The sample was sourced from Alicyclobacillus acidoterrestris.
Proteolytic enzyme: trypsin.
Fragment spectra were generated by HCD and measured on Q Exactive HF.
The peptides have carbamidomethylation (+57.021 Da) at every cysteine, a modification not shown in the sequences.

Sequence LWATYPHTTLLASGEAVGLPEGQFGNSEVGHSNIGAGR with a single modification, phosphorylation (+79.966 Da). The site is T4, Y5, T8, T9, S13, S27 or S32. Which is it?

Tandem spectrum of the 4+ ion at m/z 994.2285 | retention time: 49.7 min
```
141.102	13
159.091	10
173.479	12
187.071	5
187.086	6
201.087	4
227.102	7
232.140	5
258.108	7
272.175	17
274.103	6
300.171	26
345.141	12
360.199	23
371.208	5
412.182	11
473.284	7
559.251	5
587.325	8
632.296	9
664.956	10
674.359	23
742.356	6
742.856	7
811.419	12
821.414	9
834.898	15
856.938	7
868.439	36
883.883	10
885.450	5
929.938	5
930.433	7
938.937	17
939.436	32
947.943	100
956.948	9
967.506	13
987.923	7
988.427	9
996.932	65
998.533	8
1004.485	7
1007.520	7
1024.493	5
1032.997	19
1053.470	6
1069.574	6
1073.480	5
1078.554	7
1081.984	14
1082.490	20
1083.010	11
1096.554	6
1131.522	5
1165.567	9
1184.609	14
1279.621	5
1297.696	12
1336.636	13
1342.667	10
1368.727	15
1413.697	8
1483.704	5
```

Site: S27. Peptide: LWATYPHTTLLASGEAVGLPEGQFGNS(+79.97)EVGHSNIGAGR. Fits S27, not S32: y7 at 674.359, y9 at 868.439 and y10 at 967.506. When tested against y17^2 at 883.883, y19^2 at 996.932 and y21^2 at 1081.984, the placement at S27 holds and the placement at S13 does not. The fragment evidence, y19^2 at 996.932, b10 at 1184.609 and b12 at 1368.727, agrees with S27 but not with T9.

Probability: 99%
Annotated peaks: 232.140: y2, 360.199: y4, 473.284: y5, 587.325: y6, 674.359: y7, 811.419: y8, 868.439: y9, 967.506: y10, 1096.554: y11, 883.883: y17^2, 996.932: y19^2, 664.956: y19^3, 1053.470: y20^2, 1081.984: y21^2, 1131.522: y22^2, 300.171: b2, 371.208: b3, 1184.609: b10, 1297.696: b11, 1368.727: b12, 821.414: b15^2, 856.938: b16^2, 1165.567: y12-H3PO4, 1279.621: y13-H3PO4, 1336.636: y14-H3PO4, 1483.704: y15-H3PO4, 742.356: y15-H3PO4^2, 834.898: y17-H3PO4^2, 947.943: y19-H3PO4^2, 987.923: y19-H2O^2, 988.427: y19-NH3^2, 1004.485: y20-H3PO4^2, 1032.997: y21-H3PO4^2, 1073.480: y21-NH3^2, 272.175: a2, 187.071: internal GE, 201.087: internal EA, 227.102: internal PE, 258.108: internal GEA, 274.103: internal SGE, 345.141: internal ASGE, 412.182: internal PEGQ, 559.251: internal PEGQF, 159.091: imm W, 742.856: y15-H3PO4^2+i, 1082.490: y21^2+i